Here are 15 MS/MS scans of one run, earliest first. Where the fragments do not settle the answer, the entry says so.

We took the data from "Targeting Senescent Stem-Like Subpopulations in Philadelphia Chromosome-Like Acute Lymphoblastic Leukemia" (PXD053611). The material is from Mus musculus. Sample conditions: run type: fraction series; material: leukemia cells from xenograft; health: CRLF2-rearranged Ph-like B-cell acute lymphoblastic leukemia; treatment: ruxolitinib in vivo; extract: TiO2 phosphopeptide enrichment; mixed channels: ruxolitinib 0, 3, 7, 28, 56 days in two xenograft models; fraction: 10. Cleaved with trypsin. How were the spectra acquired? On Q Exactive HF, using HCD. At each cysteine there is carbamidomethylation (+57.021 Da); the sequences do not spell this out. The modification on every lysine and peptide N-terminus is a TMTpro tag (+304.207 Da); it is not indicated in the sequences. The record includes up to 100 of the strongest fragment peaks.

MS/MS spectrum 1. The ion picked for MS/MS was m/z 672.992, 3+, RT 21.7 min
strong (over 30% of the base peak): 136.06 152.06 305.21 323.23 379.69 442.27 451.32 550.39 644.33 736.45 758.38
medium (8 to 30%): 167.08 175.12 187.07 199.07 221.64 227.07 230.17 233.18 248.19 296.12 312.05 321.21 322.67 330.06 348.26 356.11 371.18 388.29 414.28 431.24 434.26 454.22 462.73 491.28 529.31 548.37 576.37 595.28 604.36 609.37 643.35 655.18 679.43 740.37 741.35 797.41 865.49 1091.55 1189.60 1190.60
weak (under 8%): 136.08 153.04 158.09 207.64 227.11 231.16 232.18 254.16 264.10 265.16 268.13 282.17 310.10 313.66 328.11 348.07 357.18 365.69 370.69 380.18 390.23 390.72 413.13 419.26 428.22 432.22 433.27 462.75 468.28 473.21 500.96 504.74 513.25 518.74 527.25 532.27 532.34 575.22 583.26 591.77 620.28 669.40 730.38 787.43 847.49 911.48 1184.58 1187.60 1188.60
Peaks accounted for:
y1 451.32
b4 758.38
intact tag 305.21
y2 550.39
b1 442.27
b3 644.33
y4 736.45
b4++ 379.69
b4-NH3++ 371.18
a1 414.28
b3++ 322.67
b4-NH3 741.35
b4-H2O 740.37
b6-H3PO4++ 462.73
y3 679.43
y5 865.49
b1++ 221.64
b2 529.31
a4 730.38
y5-H2O 847.49
b5++ 428.22
b7-H3PO4++ 527.25
b4-H2O++ 370.69
b3-H2O++ 313.66
b9-H3PO4++ 620.28
b8-H3PO4++ 591.77
b2++ 265.16
Putative peptide: HSDNPS[Phospho]EEGEVK selected as M+1, 0.99

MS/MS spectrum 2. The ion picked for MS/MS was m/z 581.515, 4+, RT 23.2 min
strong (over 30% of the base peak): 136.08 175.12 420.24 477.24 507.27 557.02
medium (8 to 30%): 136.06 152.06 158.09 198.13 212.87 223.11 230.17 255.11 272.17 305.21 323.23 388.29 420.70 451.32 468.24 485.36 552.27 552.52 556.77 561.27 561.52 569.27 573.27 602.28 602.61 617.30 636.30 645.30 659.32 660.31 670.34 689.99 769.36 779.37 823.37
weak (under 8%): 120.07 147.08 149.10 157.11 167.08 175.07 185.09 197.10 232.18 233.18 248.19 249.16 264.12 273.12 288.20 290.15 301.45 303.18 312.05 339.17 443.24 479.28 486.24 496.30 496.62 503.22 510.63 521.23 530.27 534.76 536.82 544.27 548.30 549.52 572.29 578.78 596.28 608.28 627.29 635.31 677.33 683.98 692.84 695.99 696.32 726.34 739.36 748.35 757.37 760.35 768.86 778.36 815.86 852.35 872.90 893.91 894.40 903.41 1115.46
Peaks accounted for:
immonium Y 136.08
y1 175.12
y8++ 477.24
b2 507.27
b1 420.24
parent-H3PO4++++ iso1 557.02
b9-H3PO4++ 636.30
y6-NH3 660.31
intact tag 305.21
b3 670.34
parent-H3PO4++++ 556.77
y8-H2O++ 468.24
y5-NH3 573.27
y1-NH3 158.09
y6-H2O 659.32
y10-H3PO4++ 569.27
y7++ 420.70
y2 290.15
y6++ 339.17
b10-H3PO4++ 692.84
y4-NH3 486.24
internal SS-CO 147.08
b4 757.37
y9++ 534.76
y1-H2O 157.11
a2 479.28
b7++ 544.27
b4-H2O 739.36
b8-H3PO4++ 578.78
y2-NH3 273.12
y6 677.33
internal SS 175.07
y5-H2O 572.29
Putative peptide: DSYSSSRS[Phospho]DLYSSGRDR selected as M+1, 0.95

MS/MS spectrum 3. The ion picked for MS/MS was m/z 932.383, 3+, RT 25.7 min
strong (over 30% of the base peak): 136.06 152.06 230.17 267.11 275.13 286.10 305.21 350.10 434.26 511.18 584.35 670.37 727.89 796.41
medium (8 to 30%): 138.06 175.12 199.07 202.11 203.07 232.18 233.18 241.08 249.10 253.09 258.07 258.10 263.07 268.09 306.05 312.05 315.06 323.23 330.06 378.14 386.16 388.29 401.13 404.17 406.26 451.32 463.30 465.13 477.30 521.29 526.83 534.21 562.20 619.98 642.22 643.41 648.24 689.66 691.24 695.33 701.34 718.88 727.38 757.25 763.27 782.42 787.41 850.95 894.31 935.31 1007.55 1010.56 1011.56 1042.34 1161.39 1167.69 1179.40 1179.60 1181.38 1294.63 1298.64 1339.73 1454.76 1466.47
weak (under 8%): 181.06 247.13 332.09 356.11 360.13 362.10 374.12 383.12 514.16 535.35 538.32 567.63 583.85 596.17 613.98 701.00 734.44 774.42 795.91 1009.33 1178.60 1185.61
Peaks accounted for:
b8++ 727.89
b5++ 584.35
b1 434.26
b7++ 670.37
b9++ 796.41
internal HEED 511.18
intact tag 305.21
y2-H3PO4 203.07
b9-H2O++ 787.41
internal HHE-H2O 386.16
b3++ 477.30
b8-H2O++ 718.88
b2 521.29
b5 1167.69
a1 406.26
b7 1339.73
b4++ 526.83
internal HHE 404.17
b8 1454.76
y5-H3PO4 596.17
internal EED-H2O 356.11
internal EED 374.12
internal SKVN[Deamidated] 734.44
Putative peptide: ESKVN[Deamidated]GDDHHEEDM[Oxidation]DMS[Phospho]D, 0.45 / something else, 0.55

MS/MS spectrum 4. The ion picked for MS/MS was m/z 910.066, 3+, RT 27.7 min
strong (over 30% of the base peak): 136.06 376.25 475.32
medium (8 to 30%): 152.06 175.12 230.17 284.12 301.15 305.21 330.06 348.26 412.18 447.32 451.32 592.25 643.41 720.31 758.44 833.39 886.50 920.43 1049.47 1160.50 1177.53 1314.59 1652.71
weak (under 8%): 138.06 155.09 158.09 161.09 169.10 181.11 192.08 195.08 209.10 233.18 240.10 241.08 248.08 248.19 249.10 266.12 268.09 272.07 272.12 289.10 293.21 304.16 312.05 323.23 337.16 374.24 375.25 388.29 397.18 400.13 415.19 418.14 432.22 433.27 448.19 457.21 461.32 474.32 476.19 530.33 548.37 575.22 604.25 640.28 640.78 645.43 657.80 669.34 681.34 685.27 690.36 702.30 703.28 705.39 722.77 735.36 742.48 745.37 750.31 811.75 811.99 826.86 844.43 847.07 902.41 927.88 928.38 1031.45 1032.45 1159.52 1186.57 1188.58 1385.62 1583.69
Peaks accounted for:
b2 475.32
b1 376.25
b5 758.44
y1 175.12
y8 1049.47
y9 1177.53
y7 920.43
internal PAD 284.12
intact tag 305.21
a1 348.26
y5 720.31
internal PADQ 412.18
y10 1314.59
y9-NH3 1160.50
y4 592.25
y6 833.39
b4 643.41
a2 447.32
b6 886.50
y11 1385.62
y9-H2O 1159.52
internal AH 209.10
internal HQ 266.12
y8-NH3 1032.45
y10++ 657.80
y5-NH3 703.28
y1-NH3 158.09
internal QC 289.10
y8-H2O 1031.45
y2 304.16
y4-NH3 575.22
internal PA 169.10
y5-H2O 702.30
internal AH-CO 181.11
y3 432.22
internal CQE-H2O 400.13
internal AHQ 337.16
y7-H2O 902.41
y13-H3PO4 1583.69
y3-NH3 415.19
internal CQE 418.14
Putative peptide: AVPADQCS[Phospho]EAHQESIQCQER selected as M+1, 0.99

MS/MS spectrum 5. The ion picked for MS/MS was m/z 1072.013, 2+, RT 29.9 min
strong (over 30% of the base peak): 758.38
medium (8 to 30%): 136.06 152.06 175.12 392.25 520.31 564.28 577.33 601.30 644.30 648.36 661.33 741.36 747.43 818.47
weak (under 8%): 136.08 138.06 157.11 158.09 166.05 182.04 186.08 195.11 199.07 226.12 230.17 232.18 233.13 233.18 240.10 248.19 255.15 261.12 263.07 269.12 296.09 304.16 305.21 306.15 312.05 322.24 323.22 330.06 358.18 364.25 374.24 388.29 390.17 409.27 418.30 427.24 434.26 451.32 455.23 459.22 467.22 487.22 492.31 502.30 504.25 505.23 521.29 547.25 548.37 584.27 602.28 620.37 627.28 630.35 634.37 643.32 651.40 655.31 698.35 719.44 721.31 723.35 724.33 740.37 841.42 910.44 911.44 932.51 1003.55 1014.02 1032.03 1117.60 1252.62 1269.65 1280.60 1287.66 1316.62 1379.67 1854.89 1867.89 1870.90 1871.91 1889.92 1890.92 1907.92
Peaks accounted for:
y6 758.38
b4 648.36
b5 747.43
y1 175.12
b1 392.25
y6-NH3 741.36
y4 564.28
y5 661.33
b2 520.31
y5-NH3 644.30
b3 577.33
b6 818.47
intact tag 305.21
a4 620.37
b7 932.51
internal PPPYE 584.27
a5 719.44
y6-H2O 740.37
internal PYE 390.17
internal PY 261.12
internal PY-CO 233.13
b11-H3PO4 1287.66
b8 1003.55
y4-NH3 547.25
b9 1117.60
internal PPYE 487.22
immonium Y 136.08
a1 364.25
internal PPPY 455.23
y7-H3PO4 841.42
internal PPY 358.18
b2-H2O 502.30
a2 492.31
y5-H2O 643.32
y2 304.16
y3 467.22
internal PP 195.11
y1-H2O 157.11
y1-NH3 158.09
b4-H2O 630.35
Putative peptide: SQGAVANANST[Phospho]PPPYER, 0.95

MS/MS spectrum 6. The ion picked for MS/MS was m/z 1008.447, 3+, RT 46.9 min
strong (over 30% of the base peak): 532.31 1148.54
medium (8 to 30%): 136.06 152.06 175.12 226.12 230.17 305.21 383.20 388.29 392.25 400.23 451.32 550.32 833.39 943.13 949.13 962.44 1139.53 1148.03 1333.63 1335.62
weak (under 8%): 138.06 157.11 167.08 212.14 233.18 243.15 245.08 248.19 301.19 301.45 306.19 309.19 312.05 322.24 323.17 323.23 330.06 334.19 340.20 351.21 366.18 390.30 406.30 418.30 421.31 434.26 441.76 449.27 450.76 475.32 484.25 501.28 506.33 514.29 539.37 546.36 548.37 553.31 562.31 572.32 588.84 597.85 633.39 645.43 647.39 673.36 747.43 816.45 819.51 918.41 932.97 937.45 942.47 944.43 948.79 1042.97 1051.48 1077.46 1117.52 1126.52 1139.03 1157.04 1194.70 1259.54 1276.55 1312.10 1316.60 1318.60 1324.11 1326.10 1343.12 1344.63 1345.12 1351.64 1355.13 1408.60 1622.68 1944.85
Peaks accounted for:
b3-H3PO4 532.31
y21-H3PO4++ iso1 1148.54
y8 962.44
intact tag 305.21
y21-H3PO4++ 1148.03
y3-NH3 383.20
y3 400.23
y1 175.12
b1 392.25
y7 833.39
internal PPR 351.21
y8-H2O 944.43
b2 449.27
y5 572.32
y4 501.28
y14 1622.68
y9 1077.46
y18-H3PO4 1944.85
b6-H3PO4++ 441.76
y11 1276.55
y4-NH3 484.25
y6 673.36
y11-NH3 1259.54
y1-H2O 157.11
Putative peptide: SGT[Phospho]PPRPGS[Phospho]VTNMQADECTATPQR selected as M+1, 0.50 / SGT[Phospho]PPRPGSVT[Phospho]NMQADECTATPQR selected as M+1, 0.45
The peaks do not settle the modification site.

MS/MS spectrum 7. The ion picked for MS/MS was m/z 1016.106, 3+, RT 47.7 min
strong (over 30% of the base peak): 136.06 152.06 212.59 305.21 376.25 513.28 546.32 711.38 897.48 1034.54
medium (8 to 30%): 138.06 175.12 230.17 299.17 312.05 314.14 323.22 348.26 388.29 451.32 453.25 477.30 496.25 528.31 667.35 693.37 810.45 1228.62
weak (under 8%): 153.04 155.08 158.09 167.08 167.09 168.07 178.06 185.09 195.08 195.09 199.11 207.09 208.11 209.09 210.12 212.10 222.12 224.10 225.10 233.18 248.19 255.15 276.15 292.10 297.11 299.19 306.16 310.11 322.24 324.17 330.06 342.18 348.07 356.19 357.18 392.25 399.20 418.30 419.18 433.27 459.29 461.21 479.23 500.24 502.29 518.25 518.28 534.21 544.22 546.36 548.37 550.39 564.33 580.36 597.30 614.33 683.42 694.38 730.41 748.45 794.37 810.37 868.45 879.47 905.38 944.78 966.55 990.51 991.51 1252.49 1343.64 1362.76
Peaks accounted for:
y7 711.38
y9 897.48
y5 513.28
y10 1034.54
b1 376.25
b3-H3PO4 546.32
intact tag 305.21
y5-NH3 496.25
y8 810.45
a1 348.26
y7-H2O 693.37
y1 175.12
y12 1228.62
b2 477.30
y6 614.33
y6-NH3 597.30
y9-H2O 879.47
internal HSV 324.17
internal PS 185.09
internal HS 225.10
y7++ 356.19
y13 1343.64
internal GHHS 419.18
internal PS-H2O 167.08
y3-NH3 342.18
b5-H2O 810.37
internal GH-CO 167.09
internal HS-H2O 207.09
internal DGH 310.11
internal GH 195.09
internal PG 155.08
y4-NH3 399.20
b5-H3PO4 730.41
internal HSV-H2O 306.16
internal PT 199.11
y1-NH3 158.09
b2-H2O 459.29
y15-H2O++ 794.37
Putative peptide: ATS[Phospho]PSSS[Phospho]VSGDFDDGHHSVPTPGPSR selected as M+1, 0.25 / ATS[Phospho]PSS[Phospho]SVSGDFDDGHHSVPTPGPSR selected as M+1, 0.25 / ATS[Phospho]PSSSVS[Phospho]GDFDDGHHSVPTPGPSR selected as M+1, 0.10 / ATSPS[Phospho]S[Phospho]SVSGDFDDGHHSVPTPGPSR selected as M+1, 0.10 / something else, 0.30
The peaks do not settle the modification site.

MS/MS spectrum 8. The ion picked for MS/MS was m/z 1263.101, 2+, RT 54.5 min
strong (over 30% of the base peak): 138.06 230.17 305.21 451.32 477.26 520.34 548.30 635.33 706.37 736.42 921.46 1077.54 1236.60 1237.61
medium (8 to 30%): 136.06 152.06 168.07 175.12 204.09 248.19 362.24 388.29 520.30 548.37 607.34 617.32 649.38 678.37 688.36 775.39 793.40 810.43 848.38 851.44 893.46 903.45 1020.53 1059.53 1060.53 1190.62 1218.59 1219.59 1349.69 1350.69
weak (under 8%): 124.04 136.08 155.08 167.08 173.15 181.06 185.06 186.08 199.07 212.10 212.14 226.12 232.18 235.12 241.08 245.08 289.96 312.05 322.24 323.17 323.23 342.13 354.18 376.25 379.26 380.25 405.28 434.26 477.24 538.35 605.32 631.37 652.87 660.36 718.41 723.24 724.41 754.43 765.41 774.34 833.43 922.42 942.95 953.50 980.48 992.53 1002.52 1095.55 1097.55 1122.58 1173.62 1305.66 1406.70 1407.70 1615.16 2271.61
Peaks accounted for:
b2 477.26
y7-H3PO4 1077.54
b10 iso1 1237.61
y4-H3PO4 736.42
b4 635.33
b10 1236.60
y1 451.32
intact tag 305.21
y2-H3PO4 520.34
b3 548.30
b5 706.37
b7 921.46
b8 1020.53
b7-H2O 903.45
b6 793.40
y8-H3PO4 1190.62
y5-H3PO4 851.44
b1 362.24
b11 iso1 1350.69
b10-H2O iso1 1219.59
b10-H2O 1218.59
b6-H2O 775.39
a5 678.37
b5-H2O 688.36
y3-H3PO4 649.38
a4 607.34
b4-H2O 617.32
b11 1349.69
a3 520.30
a7 893.46
internal PED 342.13
y10-H3PO4 iso1 1407.70
y6-H3PO4 980.48
y10-H3PO4 1406.70
y9-H3PO4 1305.66
a6 765.41
internal ED 245.08
a8 992.53
b8-H2O 1002.52
Putative peptide: GDASASQVTDIPEDSES[Phospho]K selected as M+1, 0.80 / GDASASQVTDIPEDS[Phospho]ESK selected as M+1, 0.20
The peaks do not settle the modification site.

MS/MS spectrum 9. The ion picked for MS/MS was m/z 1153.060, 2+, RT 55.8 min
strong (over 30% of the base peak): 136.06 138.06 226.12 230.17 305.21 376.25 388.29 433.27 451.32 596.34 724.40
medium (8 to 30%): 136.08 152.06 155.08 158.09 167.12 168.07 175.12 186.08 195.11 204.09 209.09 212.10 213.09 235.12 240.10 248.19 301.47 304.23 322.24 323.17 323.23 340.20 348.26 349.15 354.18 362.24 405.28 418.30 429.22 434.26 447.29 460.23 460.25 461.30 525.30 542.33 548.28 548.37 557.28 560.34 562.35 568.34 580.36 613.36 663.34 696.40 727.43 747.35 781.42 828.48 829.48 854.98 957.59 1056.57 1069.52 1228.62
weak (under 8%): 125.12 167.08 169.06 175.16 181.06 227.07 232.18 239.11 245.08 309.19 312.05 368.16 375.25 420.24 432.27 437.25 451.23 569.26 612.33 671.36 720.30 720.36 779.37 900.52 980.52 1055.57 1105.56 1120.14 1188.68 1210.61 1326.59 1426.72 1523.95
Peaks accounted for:
b1 433.27
intact tag 305.21
y1 451.32
b3 724.40
b2 596.34
b4 781.42
a1 405.28
y2 580.36
a2 568.34
immonium Y 136.08
y3 727.43
y7-H3PO4 iso1 1056.57
y2-H2O 562.35
y4 iso1 829.48
y4 828.48
internal YQG 349.15
a3 696.40
y7-H3PO4 1055.57
Putative peptide: QYQGPTGDS[Phospho]SATFEK selected as M+1, 0.50 / QYQGPTGDSS[Phospho]ATFEK selected as M+1, 0.20 / QYQGPT[Phospho]GDSSATFEK selected as M+1, 0.20
The peaks do not settle the modification site.

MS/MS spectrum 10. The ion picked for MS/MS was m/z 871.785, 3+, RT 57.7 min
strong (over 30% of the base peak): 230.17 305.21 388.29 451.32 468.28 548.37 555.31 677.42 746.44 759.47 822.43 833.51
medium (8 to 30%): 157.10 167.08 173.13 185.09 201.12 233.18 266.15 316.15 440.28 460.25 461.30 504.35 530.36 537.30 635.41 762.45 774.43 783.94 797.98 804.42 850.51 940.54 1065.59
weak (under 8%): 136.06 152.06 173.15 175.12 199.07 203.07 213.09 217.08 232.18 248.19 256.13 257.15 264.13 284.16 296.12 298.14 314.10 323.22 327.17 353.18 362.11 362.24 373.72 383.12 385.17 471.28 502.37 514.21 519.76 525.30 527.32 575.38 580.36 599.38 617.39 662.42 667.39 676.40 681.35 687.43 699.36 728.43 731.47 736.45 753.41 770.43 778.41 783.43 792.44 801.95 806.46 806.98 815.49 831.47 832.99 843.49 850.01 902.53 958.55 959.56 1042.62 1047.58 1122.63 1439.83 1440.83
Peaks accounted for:
y2 548.37
y1 451.32
intact tag 305.21
b1 468.28
b2 555.31
b5-H3PO4 822.43
y5 833.51
a1 440.28
y3 635.41
y9-H3PO4++ 797.98
y2-H2O 530.36
b2-H2O 537.30
y7-H3PO4 1065.59
y3-H2O 617.39
a2 527.32
y6-H3PO4 902.53
y5-H2O 815.49
y4 736.45
b7-H3PO4++ 676.40
b4 753.41
Putative peptide: YSPTS[Phospho]PKYS[Phospho]PTSPK selected as M+1, 0.95

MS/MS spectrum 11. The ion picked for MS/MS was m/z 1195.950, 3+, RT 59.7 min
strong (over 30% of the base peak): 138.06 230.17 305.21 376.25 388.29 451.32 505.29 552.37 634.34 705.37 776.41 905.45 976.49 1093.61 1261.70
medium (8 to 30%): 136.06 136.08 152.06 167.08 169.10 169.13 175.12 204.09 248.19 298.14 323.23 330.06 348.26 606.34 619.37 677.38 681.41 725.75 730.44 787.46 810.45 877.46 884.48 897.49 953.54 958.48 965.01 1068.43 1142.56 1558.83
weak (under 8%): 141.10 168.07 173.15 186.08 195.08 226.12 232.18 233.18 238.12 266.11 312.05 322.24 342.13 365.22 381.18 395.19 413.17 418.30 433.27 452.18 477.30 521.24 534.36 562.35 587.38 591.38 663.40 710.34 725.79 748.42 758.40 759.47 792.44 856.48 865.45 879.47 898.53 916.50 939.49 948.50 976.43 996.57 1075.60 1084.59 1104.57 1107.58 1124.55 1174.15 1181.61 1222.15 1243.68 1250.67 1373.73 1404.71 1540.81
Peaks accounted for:
b6 905.45
b7 976.49
b3 634.34
intact tag 305.21
y1 451.32
b4 705.37
b5 776.41
b1 376.25
y7 1093.61
y9 1261.70
b2 505.29
y2 552.37
y5 897.49
internal PAGEK 787.46
y3 681.41
a1 348.26
y12 1558.83
internal GEK 619.37
y4 810.45
a6 877.46
internal EAP 298.14
internal AP 169.10
b9-H3PO4 1142.56
internal EKPA 730.44
a3 606.34
b14-H3PO4++ 965.01
a4 677.38
b7-H2O 958.48
y3-H2O 663.40
internal PAEP 395.19
y5-H2O 879.47
internal AP-CO 141.10
internal PAPV 365.22
y7-H2O 1075.60
a5 748.42
y4-H2O 792.44
b5-H2O 758.40
internal PAG 226.12
internal EK 562.35
a2 477.30
a7 948.50
y9-H2O 1243.68
y2-H2O 534.36
y12-H2O 1540.81
Putative peptide: AEEAAEAPS[Phospho]PAGEKPAEPAPVSEETK selected as M+1, 0.99

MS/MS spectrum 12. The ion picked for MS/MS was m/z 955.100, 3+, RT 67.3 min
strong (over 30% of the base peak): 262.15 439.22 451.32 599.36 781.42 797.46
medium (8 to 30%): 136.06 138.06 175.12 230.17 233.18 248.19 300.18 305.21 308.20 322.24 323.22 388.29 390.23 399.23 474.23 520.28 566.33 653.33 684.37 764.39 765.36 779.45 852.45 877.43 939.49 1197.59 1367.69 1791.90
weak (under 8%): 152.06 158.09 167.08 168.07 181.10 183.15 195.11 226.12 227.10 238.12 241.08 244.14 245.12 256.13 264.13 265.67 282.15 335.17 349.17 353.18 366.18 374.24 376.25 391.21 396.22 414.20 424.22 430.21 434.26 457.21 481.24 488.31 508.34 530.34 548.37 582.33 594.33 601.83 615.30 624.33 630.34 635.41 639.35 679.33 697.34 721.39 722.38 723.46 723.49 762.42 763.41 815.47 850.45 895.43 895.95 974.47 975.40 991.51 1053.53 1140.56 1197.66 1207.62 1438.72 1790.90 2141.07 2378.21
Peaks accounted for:
y2 262.15
y7 781.42
y4 474.23
intact tag 305.21
internal PPIPD 520.28
y1 175.12
y12 1197.59
y6 684.37
y14 1367.69
y7-NH3 764.39
y9 939.49
y8 852.45
internal PPI 308.20
y19 iso1 1791.90
internal PPSAA 424.22
y4-NH3 457.21
y1-NH3 158.09
y19 1790.90
b3-H3PO4++ 349.17
b5-H3PO4 975.40
y7-H2O 763.41
y7++ 391.21
internal PPS-H2O 264.13
y10 1053.53
y2-NH3 245.12
internal PPSA 353.18
y15 1438.72
y2-H2O 244.14
internal PPSAAG 481.24
y11 1140.56
b2-H3PO4++ 265.67
internal PSA-H2O 238.12
b2-H3PO4 530.34
internal PSA 256.13
y19++ 895.95
internal PPS 282.15
b3-H3PO4 697.34
Putative peptide: S[Phospho]RS[Phospho]PT[Phospho]PPSAAGLGSNSAPPIPDSR, 0.90 / S[Phospho]RS[Phospho]PTPPS[Phospho]AAGLGSNSAPPIPDSR, 0.10
The peaks do not settle the modification site.

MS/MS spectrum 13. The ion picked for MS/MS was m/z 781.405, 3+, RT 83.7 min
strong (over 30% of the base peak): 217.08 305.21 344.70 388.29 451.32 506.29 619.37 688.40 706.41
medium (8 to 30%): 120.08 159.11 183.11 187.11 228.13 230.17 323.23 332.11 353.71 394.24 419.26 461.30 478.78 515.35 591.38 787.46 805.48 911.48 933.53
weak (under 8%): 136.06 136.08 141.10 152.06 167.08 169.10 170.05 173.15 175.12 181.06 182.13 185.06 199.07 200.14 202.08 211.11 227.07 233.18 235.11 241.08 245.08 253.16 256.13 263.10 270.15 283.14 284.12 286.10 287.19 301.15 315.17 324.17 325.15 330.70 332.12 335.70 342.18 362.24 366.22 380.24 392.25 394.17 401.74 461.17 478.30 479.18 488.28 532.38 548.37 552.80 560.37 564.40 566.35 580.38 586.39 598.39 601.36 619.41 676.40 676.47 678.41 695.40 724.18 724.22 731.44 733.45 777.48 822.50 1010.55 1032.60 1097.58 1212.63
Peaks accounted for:
b5-H2O 688.40
b5 706.41
b3 506.29
b4 619.37
intact tag 305.21
y2-H3PO4 217.08
y3-H3PO4 332.11
y5-H3PO4 911.48
b6 805.48
b6-H2O 787.46
b7 933.53
internal SV-CO 159.11
internal VQ 228.13
immonium F 120.08
a4 591.38
internal SV 187.11
b2 419.26
b1 362.24
a3 478.30
internal VNS-H2O 283.14
internal NS 202.08
b3-H2O 488.28
internal KF 580.38
b4-H2O 601.36
a5 678.41
internal FD 263.10
internal VQ-CO 200.14
internal SVK 619.41
a6 777.48
internal NSVK 733.45
y4-H3PO4 479.18
internal KFD 695.40
y6-H3PO4 1010.55
internal VNS 301.15
b15++ 1097.58
internal FD-CO 235.11
internal QVN 342.18
internal SVQ 315.17
internal VK 532.38
b8 1032.60
internal SV-H2O 169.10
Putative peptide: GGSISVQVNSVKFDS[Phospho]E selected as M+1, 0.95

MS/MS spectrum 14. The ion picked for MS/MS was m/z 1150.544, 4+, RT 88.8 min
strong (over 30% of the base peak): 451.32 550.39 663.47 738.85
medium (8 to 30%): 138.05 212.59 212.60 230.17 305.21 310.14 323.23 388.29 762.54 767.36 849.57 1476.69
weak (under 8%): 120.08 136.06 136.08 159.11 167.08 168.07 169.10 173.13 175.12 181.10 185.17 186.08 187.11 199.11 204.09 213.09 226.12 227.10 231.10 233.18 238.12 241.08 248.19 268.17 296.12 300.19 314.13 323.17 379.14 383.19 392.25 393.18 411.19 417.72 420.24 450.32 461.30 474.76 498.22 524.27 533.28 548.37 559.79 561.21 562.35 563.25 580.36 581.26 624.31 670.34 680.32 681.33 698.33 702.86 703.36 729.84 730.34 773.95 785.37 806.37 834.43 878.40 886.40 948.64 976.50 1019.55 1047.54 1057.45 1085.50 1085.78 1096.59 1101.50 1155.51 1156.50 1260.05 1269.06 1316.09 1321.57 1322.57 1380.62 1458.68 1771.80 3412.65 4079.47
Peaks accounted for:
y1 451.32
y2 550.39
b11++ 738.85
y3 663.47
b11 1476.69
intact tag 305.21
y5 849.57
internal PPD 310.14
y4 762.54
b1 420.24
b11-H2O 1458.68
y12++ 773.95
internal PQ 226.12
b11-NH3++ 730.34
b9++ 624.31
internal PPDT 411.19
b11-H2O++ 729.84
internal PDT-H2O 296.12
b7++ 524.27
b10++ 681.33
b8++ 559.79
internal VS 187.11
b7 1047.54
internal DP 213.09
internal PA 169.10
internal VS-CO 159.11
internal SVI 300.19
internal PDT 314.13
internal GLP 268.17
b14-H3PO4 1771.80
b14-H3PO4++ 886.40
internal PE 227.10
a7 1019.55
internal PE-CO 199.11
internal PPDTS 498.22
b4++ 417.72
b6 976.50
internal PQP 323.17
b4 834.43
a1 392.25
y6 948.64
Putative peptide: DREEAAAAENDPES[Phospho]PAEAS[Phospho]DHGLPQPPDTSTVSVIVK selected as M+1, 0.70 / DREEAAAAENDPES[Phospho]PAEASDHGLPQPPDTS[Phospho]TVSVIVK selected as M+1, 0.05 / DREEAAAAENDPES[Phospho]PAEASDHGLPQPPDT[Phospho]STVSVIVK selected as M+1, 0.05 / something else, 0.20
The peaks do not settle the modification site.

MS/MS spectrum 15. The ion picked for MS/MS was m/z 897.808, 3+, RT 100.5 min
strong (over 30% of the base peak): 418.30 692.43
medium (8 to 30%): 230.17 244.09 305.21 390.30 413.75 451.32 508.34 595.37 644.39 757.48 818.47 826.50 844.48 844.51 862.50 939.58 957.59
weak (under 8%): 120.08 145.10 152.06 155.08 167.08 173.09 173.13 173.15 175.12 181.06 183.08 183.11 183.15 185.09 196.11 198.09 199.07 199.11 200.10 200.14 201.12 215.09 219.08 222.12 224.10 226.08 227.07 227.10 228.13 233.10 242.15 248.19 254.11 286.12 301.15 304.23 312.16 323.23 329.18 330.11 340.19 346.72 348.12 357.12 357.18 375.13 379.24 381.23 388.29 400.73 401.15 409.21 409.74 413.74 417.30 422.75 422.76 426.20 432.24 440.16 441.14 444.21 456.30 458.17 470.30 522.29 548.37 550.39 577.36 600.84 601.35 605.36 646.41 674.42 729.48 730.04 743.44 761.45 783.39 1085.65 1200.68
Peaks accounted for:
b1 418.30
y4 692.43
b3 644.39
y2 508.34
b5-H2O 826.50
y1 451.32
b4 757.48
a1 390.30
intact tag 305.21
y3 595.37
internal QD 244.09
b5 844.51
b6 957.59
b6-H2O 939.58
y6-H3PO4 862.50
internal IQD 357.18
y5-H3PO4 761.45
internal PE 227.10
internal IS-H2O 183.11
y5-H3PO4++ 381.23
internal SIQD 444.21
b7 1085.65
b8 1200.68
internal AQ 200.10
internal IS 201.12
internal IS-CO 173.13
internal DMT-H2O 330.11
internal IQ 242.15
internal PS-H2O 167.08
internal TA 173.09
internal PEI 340.19
internal QDM 375.13
internal PS 185.09
y3-H2O 577.36
internal DMT 348.12
internal MT-H2O 215.09
internal MT 233.10
internal QV-CO 200.14
internal SIQ 329.18
internal TA-CO 145.10
a4 729.48
internal TAQ 301.15
internal TA-H2O 155.08
internal QV 228.13
y4++ 346.72
internal PE-CO 199.11
y4-H2O 674.42
Putative peptide: IPEISIQDMTAQVTS[Phospho]PSGK selected as M+1, 0.98